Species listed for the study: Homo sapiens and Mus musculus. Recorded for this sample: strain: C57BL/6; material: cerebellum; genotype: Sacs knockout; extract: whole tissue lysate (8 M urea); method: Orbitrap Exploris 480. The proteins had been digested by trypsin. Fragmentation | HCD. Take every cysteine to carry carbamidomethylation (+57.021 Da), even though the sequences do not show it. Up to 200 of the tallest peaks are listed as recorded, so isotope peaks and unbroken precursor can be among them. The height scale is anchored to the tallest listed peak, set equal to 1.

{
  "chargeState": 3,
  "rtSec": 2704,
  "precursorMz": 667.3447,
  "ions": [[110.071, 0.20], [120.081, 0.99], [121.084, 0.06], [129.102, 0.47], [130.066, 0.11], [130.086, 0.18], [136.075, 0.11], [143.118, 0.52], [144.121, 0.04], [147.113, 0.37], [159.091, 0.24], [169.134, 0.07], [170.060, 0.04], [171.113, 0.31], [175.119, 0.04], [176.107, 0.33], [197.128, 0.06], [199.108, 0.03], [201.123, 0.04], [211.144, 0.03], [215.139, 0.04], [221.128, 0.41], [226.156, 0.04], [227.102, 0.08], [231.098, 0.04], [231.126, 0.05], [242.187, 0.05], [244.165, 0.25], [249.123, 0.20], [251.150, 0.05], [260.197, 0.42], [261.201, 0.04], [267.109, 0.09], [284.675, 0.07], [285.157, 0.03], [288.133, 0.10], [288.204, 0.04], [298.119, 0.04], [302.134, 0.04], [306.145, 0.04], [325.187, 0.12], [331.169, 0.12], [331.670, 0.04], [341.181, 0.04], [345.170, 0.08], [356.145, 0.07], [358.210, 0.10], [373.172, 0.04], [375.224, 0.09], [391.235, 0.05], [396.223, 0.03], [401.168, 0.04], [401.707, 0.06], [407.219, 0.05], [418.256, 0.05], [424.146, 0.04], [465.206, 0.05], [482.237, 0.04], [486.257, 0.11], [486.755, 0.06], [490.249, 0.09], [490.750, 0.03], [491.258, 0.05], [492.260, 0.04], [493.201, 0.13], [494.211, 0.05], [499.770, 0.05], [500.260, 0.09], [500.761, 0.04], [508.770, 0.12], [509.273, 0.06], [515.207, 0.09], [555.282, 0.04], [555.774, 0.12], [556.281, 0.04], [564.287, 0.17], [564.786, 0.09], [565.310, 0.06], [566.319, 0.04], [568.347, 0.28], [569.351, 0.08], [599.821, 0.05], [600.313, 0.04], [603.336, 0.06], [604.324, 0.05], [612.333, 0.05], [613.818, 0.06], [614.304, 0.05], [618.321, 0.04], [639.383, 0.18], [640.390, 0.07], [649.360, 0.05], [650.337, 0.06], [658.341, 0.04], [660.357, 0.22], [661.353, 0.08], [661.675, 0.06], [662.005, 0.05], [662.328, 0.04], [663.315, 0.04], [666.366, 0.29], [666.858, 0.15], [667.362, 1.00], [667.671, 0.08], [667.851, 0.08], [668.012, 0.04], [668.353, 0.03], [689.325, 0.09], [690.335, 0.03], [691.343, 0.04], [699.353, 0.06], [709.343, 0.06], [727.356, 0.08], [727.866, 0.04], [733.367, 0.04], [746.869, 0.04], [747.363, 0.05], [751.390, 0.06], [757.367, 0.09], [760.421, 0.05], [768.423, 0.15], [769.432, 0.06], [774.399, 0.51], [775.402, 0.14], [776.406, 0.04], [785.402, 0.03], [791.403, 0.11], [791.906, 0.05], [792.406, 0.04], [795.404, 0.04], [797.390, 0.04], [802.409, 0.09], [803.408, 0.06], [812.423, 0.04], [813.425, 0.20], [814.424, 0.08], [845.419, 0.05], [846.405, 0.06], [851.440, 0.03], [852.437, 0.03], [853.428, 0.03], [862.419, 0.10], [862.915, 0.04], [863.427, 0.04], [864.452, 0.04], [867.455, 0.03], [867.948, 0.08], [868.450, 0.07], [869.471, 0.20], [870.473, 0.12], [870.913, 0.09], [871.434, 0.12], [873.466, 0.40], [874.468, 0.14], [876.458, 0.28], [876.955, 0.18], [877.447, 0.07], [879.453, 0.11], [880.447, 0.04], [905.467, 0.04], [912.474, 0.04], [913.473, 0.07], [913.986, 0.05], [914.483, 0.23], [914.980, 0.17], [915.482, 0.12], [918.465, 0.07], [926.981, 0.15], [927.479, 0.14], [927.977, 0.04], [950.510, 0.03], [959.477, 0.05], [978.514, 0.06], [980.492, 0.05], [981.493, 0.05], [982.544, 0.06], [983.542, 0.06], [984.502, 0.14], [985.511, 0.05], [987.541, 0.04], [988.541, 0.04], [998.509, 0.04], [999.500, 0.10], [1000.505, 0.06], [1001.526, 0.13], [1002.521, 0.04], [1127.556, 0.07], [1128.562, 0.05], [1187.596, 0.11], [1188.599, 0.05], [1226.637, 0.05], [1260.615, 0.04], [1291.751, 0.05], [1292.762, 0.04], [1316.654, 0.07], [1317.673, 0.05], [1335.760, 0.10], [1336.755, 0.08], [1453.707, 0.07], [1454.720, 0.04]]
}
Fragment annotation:
- y1, 147.11
- y2, 260.20
- y3, 375.22
- y4, 490.25
- y5, 603.34
- y6, 660.36
- y7, 774.40
- y8, 873.47
- y9, 1001.53
- y10, 1187.60
- y11, 1316.65
- y12, 1453.71
- y12(2+), 727.36
- y13(2+), 791.40
- y15(2+), 876.46
- y16(2+), 926.98
- y16(3+), 618.32
- b2, 249.12
- b3, 306.15
- b7, 813.43
- b7(2+), 407.22
- b8, 999.50
- b8(2+), 500.26
- b9, 1127.56
- b9(2+), 564.29
- b10, 1226.64
- b10(2+), 613.82
- b12(2+), 699.35
- b15(2+), 870.91
- y1-18, 129.10
- y1-17, 130.09
- y2-18, 242.19
- y7-17, 757.37
- y9-17, 984.50
- y15-18(2+), 867.46
- y15-17(2+), 867.95
- b3-18, 288.13
- b7-18, 795.40
- b9-18(2+), 555.28
- b9-17(2+), 555.77
- b11-17(2+), 662.33
- b16-18(2+), 918.47
- a2, 221.13
- parent-17(3+), 661.68
- int. GI-28, 143.12
- int. GI, 171.11
- int. HE, 267.11
- int. NGL, 285.16
- int. GLDD, 401.17
- H immonium, 110.07
- F immonium, 120.08
- W immonium, 159.09
- F immonium 13C, 121.08
- int. GI-28 13C, 144.12
- y2 13C, 261.20
- b8(2+) 13C, 500.76
- b9-17(2+) 13C, 556.28
- b9(2+) 13C, 564.79
- parent-17(3+) 13C, 662.01
- y7 13C, 775.40
- y7 13C2, 776.41
- y13(2+) 13C, 791.91
- y13(2+) 13C2, 792.41
- b7 13C, 814.42
- y15-17(2+) 13C, 868.45
- y8 13C, 874.47
- y15(2+) 13C, 876.96
- y16(2+) 13C, 927.48
- y16(2+) 13C2, 927.98
- y9-17 13C, 985.51
- b8 13C, 1000.51
- y9 13C, 1002.52
- b9 13C, 1128.56
- y10 13C, 1188.60
- y12 13C, 1454.72
Putative peptide: FTGIKHEWQVNGLDDIK (confidence 0.99)
Error: -2.0 ppm; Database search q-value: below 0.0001; Neutral mass: 1999.012 Da; Residues whose order the peaks leave open: none